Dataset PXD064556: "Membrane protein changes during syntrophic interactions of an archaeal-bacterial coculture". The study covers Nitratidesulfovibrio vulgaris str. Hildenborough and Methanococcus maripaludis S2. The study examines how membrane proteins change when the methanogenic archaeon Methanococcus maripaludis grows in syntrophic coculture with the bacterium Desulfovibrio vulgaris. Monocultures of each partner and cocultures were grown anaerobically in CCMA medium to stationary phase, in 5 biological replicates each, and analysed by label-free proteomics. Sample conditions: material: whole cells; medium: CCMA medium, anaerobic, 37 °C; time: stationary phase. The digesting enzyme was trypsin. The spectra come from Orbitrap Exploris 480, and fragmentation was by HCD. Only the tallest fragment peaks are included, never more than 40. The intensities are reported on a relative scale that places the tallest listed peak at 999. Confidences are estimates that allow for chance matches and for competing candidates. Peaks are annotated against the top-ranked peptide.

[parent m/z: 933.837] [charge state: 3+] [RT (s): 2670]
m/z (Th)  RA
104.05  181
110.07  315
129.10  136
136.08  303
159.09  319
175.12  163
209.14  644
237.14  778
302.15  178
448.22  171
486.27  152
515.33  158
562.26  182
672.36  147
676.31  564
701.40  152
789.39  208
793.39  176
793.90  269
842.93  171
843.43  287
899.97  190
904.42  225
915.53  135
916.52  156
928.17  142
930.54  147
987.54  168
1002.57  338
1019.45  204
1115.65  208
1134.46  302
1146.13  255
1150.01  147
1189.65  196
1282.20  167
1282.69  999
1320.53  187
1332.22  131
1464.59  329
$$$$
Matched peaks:
mz,ion
237.14,b2
209.14,a2
1002.57,y9
159.09,Imm-W
110.07,Imm-H
843.43,b15^2+ M+1
793.90,b14^2+ M+1
1115.65,y10
793.39,b14^2+
842.93,b15^2+
1282.20,y23^2+
175.12,y1
515.33,y4
701.40,y6
928.17,precursor-NH3^3+
915.53,y8
Leading candidate: HVWSPVKLEGHAEDVLSTLADLVQR
Confidence: good, 90%
Modified residues: none; Protein match: thioredoxin-dependent peroxiredoxin (DVU_0814, Q72DW5); Residues: 135-159; Species: Nitratidesulfovibrio vulgaris; Observed mass: 2798.489 Da